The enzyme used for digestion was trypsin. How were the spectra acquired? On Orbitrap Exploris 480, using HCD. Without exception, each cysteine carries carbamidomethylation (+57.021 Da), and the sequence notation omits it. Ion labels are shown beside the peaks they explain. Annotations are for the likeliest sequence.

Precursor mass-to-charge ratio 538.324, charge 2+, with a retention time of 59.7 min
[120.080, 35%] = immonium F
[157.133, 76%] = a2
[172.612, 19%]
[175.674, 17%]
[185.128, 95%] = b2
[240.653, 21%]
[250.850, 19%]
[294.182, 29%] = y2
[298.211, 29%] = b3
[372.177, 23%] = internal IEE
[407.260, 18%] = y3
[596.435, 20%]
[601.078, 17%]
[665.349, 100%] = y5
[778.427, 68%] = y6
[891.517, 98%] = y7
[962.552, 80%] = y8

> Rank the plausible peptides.
IALIEEIFK
ID confidence: 0.99

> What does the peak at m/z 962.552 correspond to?
That's y8 at m/z 962.552, in other words the last 8 residues (ALIEEIFK), charge 1+.

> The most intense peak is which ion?
m/z 665.349 is due to y5, that is, the last 5 residues (EEIFK), charge 1+.

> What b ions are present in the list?
b2 and b3.

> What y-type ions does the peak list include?
y2, y3, y5, y6, y7 and y8.